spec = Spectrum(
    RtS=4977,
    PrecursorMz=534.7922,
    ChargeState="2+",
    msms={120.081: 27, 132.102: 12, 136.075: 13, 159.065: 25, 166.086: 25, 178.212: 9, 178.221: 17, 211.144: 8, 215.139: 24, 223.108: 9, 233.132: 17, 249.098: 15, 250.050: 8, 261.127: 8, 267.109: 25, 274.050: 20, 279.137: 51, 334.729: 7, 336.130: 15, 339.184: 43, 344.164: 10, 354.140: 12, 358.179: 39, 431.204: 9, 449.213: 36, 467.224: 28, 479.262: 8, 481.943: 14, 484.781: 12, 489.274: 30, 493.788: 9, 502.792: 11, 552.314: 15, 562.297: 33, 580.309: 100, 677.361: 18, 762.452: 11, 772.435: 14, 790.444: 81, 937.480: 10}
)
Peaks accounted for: 132.102 -> y(1), 211.144 -> int(LP), 215.139 -> y(2)-CH4SO, 249.098 -> b(2)-H2O, 261.127 -> y(2)-H2O, 267.109 -> b(2), 279.137 -> y(2), 336.130 -> b(3)-H2O, 339.184 -> b(6)++, 354.140 -> b(3), 358.179 -> int(PLM(+15.99)), 449.213 -> b(4)-H2O, 467.224 -> b(4), 489.274 -> y(4), 502.792 -> precursor-CH4SO++, 552.314 -> a(5), 562.297 -> b(5)-H2O, 580.309 -> b(5), 677.361 -> b(6), 762.452 -> a(7), 772.435 -> b(7)-H2O, 790.444 -> b(7), 937.480 -> b(8)
Leading candidate: EHSLLPLM(+15.99)L
Certainty: almost certain, 99%
Molecular formula: C48H81N11O14S | Monoisotopic mass: 1067.5685 Da | Matched intensity: 73% | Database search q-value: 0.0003 | Source protein: Centrosomal protein of 95 kDa (CEP95, Q96GE4) | Position in protein: 562-570 | Taxon: Homo sapiens | Measured neutral mass: 1067.570 Da

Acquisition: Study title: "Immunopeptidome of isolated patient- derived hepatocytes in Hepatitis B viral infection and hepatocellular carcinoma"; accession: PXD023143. Species of origin: Homo sapiens. Sample conditions: extract: HLA-I bound peptides (immunoprecipitation). Enzyme: none (no digestion step). Instrument used: Orbitrap Fusion Lumos. Fragmentation used: HCD.